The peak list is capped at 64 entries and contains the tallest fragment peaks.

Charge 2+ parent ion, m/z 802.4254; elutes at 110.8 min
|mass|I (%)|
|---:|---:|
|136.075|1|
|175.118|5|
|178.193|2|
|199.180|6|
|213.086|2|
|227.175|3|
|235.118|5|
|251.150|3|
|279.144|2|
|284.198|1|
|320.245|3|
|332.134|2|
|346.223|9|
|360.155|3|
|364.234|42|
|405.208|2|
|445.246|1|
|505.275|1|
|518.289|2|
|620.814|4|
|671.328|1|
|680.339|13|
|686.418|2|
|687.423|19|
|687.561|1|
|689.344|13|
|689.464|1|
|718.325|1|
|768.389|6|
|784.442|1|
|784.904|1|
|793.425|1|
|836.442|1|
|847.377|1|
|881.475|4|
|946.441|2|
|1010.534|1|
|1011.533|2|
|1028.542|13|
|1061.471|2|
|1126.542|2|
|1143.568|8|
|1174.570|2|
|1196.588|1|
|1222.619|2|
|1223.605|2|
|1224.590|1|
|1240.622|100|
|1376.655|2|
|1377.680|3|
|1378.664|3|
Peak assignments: y(1) +R (175.118) | y(3) +TE (405.208) | y(4) +L (518.289) | y(6) +SY (768.389) | y(7) +I (881.475) | y(8) +F (1028.542) | y(9) +D (1143.568) | y(10) +P (1240.622) | y(10)²⁺ (620.814) | y(11) +H (1377.680) | y(11)²⁺ (689.344) | b(2) +LL (227.175) | b(3) +H (364.234) | y(8)-H2O (1010.534) | y(9)-NH3 (1126.542) | y(10)-H2O (1222.619) | y(10)-NH3 (1223.605) | y(11)-H2O²⁺ (680.339) | b(3)-H2O (346.223) | a(2) (199.180) | precursor-H2O²⁺ (793.425) | internal PD (213.086) | internal HP (235.118) | internal LH (251.150) | internal PDF (360.155) | Imm-Y (136.075)
Peptide call: LLHPDFISYLTER
Confidence: high, 99%
Modified residues: none
Chemical formula: C75H114N18O21
Share of listed intensity explained: 81%
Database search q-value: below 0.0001
Protein: Alpha-N-acetylgalactosaminide alpha-2,6-sialyltransferase 2 (ST6GALNAC2, Q9UJ37)
Taxon: Homo sapiens

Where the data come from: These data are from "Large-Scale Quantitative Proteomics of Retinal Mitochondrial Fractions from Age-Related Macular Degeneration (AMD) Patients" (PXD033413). The sample comes from Homo sapiens. Conditions of this sample: material: retinal pigment epithelium, organelle-enriched fraction; clinical group: no AMD (Minnesota Grading System stage 1). The digest was prepared with trypsin. Spectra from Orbitrap Fusion Lumos.